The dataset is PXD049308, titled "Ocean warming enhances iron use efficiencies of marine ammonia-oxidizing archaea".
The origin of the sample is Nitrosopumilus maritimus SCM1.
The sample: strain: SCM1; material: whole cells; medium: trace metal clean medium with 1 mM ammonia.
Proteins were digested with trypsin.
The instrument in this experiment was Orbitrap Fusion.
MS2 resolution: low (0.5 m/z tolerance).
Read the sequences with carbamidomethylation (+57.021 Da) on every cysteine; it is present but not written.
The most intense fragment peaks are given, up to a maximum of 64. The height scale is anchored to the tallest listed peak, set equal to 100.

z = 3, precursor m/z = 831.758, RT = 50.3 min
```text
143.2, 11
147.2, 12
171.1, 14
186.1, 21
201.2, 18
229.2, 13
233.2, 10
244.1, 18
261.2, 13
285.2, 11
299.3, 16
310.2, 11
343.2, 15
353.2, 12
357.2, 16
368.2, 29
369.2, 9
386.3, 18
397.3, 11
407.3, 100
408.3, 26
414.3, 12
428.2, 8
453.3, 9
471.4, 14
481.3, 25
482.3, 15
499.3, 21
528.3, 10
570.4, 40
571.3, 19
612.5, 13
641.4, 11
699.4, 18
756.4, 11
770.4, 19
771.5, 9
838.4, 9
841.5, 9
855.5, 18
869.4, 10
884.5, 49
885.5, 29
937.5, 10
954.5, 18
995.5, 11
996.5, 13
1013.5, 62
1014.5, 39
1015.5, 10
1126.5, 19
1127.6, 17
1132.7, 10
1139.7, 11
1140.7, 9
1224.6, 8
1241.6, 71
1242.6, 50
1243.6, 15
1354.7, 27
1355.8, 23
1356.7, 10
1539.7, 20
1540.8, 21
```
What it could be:
* GLQSIINEVGQIDIENAEYPYK (confident, 99%)
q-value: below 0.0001
Source protein: DNA-directed RNA polymerase subunit beta (Nmar_0347, A9A459)
Taxon: Nitrosopumilus maritimus
Observed mass: 2492.252 Da
Peak identities:
```text
143.2, 11 [a2]
147.2, 12 [y1]
171.1, 14 [b2]
186.1, 21 [none]
201.2, 18 [none]
229.2, 13 [none]
233.2, 10 [none]
244.1, 18 [none]
261.2, 13 [none]
285.2, 11 [none]
299.3, 16 [b3]
310.2, 11 [y2]
343.2, 15 [none]
353.2, 12 [none]
357.2, 16 [none]
368.2, 29 [b4-H2O]
369.2, 9 [none]
386.3, 18 [b4]
397.3, 11 [none]
407.3, 100 [y3]
408.3, 26 [y3 M+1]
414.3, 12 [none]
428.2, 8 [none]
453.3, 9 [none]
471.4, 14 [a5]
481.3, 25 [b5-H2O]
482.3, 15 [none]
499.3, 21 [b5]
528.3, 10 [none]
570.4, 40 [y4]
571.3, 19 [y4 M+1]
612.5, 13 [b6]
641.4, 11 [none]
699.4, 18 [y5]
756.4, 11 [none]
770.4, 19 [y6]
771.5, 9 [y6 M+1]
838.4, 9 [b8-NH3]
841.5, 9 [none]
855.5, 18 [b8]
869.4, 10 [none]
884.5, 49 [y7]
885.5, 29 [y7 M+1]
937.5, 10 [b9-NH3]
954.5, 18 [b9]
995.5, 11 [y8-H2O]
996.5, 13 [y8-NH3]
1013.5, 62 [y8]
1014.5, 39 [y8 M+1]
1015.5, 10 [none]
1126.5, 19 [y9]
1127.6, 17 [y9 M+1]
1132.7, 10 [none]
1139.7, 11 [b11]
1140.7, 9 [b11 M+1]
1224.6, 8 [y10-NH3]
1241.6, 71 [y10]
1242.6, 50 [y10 M+1]
1243.6, 15 [none]
1354.7, 27 [y11]
1355.8, 23 [y11 M+1]
1356.7, 10 [none]
1539.7, 20 [y13]
1540.8, 21 [y13 M+1]
```